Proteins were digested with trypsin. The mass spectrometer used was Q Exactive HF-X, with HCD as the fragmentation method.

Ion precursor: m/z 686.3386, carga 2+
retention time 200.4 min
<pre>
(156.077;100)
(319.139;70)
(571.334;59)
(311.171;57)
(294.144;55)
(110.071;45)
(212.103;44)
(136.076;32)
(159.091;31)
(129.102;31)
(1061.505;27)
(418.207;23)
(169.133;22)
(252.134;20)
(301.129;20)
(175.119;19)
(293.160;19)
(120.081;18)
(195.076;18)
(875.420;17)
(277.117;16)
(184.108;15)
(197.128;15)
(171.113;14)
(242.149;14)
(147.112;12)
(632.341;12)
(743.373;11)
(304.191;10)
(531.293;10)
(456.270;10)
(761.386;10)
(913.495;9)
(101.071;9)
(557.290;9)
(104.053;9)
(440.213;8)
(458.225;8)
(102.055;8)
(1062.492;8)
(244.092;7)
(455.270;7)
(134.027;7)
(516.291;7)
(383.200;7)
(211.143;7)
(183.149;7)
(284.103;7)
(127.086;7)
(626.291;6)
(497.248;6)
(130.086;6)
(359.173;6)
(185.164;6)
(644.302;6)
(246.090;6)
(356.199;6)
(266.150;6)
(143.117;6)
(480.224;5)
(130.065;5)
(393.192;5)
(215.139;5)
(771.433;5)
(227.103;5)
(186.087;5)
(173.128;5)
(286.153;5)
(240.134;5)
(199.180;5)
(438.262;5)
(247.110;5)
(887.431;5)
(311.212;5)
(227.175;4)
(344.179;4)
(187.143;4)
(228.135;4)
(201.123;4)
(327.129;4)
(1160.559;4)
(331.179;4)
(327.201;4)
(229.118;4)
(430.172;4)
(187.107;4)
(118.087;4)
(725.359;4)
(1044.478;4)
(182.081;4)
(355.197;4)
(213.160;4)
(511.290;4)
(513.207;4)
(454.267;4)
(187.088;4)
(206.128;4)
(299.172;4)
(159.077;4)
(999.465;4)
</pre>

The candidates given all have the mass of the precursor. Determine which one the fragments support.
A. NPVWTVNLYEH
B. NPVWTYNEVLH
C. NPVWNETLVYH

Best fit: C
Totals of matched b and y ions: 7 for A, 7 for B and 12 for C.

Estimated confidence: firm
Ion assignments:
| m/z | ion |
|---|---|
| 156.077 | y1 |
| 319.139 | y2 |
| 311.171 | b3 |
| 294.144 | b3-NH3 |
| 110.071 | H immonium |
| 212.103 | b2 |
| 136.076 | Y immonium |
| 159.091 | W immonium |
| 1061.505 | y8 |
| 418.207 | y3 |
| 169.133 | int(PV-CO) |
| 301.129 | y2-H2O |
| 293.160 | b3-H2O |
| 195.076 | b2-NH3 |
| 875.420 | y7 |
| 184.108 | a2 |
| 197.128 | int(PV) |
| 632.341 | y5 |
| 743.373 | y6-H2O |
| 531.293 | y4 |
| 761.386 | y6 |
| 458.225 | int(NETL) |
| 102.055 | E immonium |
| 244.092 | int(NE) |
| 626.291 | int(PVWNE) |
| 497.248 | b4 |
| 185.164 | int(LV-CO) |
| 480.224 | b4-NH3 |
| 215.139 | int(TL) |
| 286.153 | int(VW) |
| 344.179 | int(ETL) |
| 187.143 | int(TL-CO) |
| 1160.559 | y9 |
| 430.172 | int(WNE) |
| 1044.478 | y8-NH3 |
| 213.160 | int(LV) |